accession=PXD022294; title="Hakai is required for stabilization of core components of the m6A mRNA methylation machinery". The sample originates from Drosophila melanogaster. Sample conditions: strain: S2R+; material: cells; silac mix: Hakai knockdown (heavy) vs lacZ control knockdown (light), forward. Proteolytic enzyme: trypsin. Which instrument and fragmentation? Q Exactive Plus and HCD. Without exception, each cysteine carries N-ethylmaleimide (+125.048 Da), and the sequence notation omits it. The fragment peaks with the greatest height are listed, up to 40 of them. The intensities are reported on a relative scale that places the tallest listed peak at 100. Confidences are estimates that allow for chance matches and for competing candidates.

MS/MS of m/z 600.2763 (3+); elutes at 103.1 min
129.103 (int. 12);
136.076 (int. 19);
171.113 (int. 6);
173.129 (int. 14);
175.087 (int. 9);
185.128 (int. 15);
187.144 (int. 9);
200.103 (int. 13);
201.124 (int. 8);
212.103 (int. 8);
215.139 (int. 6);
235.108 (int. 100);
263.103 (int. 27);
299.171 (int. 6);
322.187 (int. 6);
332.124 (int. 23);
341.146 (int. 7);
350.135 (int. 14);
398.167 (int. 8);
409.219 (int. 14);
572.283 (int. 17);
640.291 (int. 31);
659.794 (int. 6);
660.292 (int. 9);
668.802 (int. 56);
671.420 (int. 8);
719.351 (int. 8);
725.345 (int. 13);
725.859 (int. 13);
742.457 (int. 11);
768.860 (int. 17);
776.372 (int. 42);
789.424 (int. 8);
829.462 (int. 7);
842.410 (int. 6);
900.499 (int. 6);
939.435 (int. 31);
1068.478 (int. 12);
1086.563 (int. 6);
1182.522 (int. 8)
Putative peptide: DFSLGPNEYGFYSHR(+10)
Estimated confidence: 99%
Modified residues: a heavy SILAC label on R15 | Molecular formula: C76[13C]6H109N17[15N]4O25 | Calculated monoisotopic mass: 1797.7986 Da | Error: +4.7 ppm | Intensity explained: 81% | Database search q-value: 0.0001 | Order taken from the database: D1-F2
Ion assignments:
a2: 235.108
y11^2: 668.802
y6: 776.372
y10^2: 640.291
y7: 939.435
b2: 263.103
b3-18: 332.124
Imm-Y: 136.076
y4: 572.283
y13^2: 768.860
y1: 185.128
y3: 409.219
SL-28 internal: 173.129
b3: 350.135
y12^2: 725.345
y8: 1068.478
y11-17^2: 660.292
y5: 719.351
SL internal: 201.124
GPNE internal: 398.167
y9: 1182.522
PN internal: 212.103
PNE internal: 341.146
y2: 322.187
y11-18^2: 659.794
LG internal: 171.113